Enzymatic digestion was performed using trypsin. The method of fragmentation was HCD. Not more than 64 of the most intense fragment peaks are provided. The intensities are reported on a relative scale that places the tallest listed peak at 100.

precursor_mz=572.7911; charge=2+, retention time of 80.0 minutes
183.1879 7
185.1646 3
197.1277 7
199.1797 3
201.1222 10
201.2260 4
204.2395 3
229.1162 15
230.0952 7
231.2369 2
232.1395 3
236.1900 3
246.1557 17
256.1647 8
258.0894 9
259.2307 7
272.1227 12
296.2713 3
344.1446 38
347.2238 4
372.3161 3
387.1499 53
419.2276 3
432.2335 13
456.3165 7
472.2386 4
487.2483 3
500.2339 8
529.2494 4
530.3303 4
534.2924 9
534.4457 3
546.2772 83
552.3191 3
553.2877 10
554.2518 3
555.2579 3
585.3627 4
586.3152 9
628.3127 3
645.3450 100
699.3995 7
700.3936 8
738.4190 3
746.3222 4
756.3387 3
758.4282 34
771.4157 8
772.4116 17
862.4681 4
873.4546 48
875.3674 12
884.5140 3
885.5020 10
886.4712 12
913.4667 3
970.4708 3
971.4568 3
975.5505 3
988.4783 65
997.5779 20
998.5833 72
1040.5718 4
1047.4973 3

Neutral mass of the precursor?
1143.568 Da, where the mass equals 2 times (m/z − 1.00728).

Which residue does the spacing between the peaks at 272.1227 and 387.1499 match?
The gap equals 115.0272 and corresponds to aspartate (D), which has a residue mass of 115.0269.

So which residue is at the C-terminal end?
That is arginine (R).

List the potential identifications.
1) [+43.0058]-LDDLVNWAR (confidence 0.99)

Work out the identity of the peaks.
645.3450 y5
546.2772 y4
988.4783 y8
387.1499 b3
873.4546 y7
344.1446 DDL internal
758.4282 y6
246.1557 y2
229.1162 DL internal
432.2335 y3
272.1227 b2
201.1222 DL-CO internal
500.2339 b4
472.2386 a4
529.2494 y4-NH3
628.3127 y5-NH3
971.4568 y8-NH3

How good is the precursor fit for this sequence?
By calculation the m/z is 572.7909, which means an error of +0.3 ppm.

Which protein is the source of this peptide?
NADH dehydrogenase [ubiquinone] iron-sulfur protein 7, mitochondrial (NDUFS7, O75251), residues 67 to 75.

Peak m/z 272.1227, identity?
The signal at m/z 272.1227 is annotated b2: the first 2 residues (LD), charge 1+.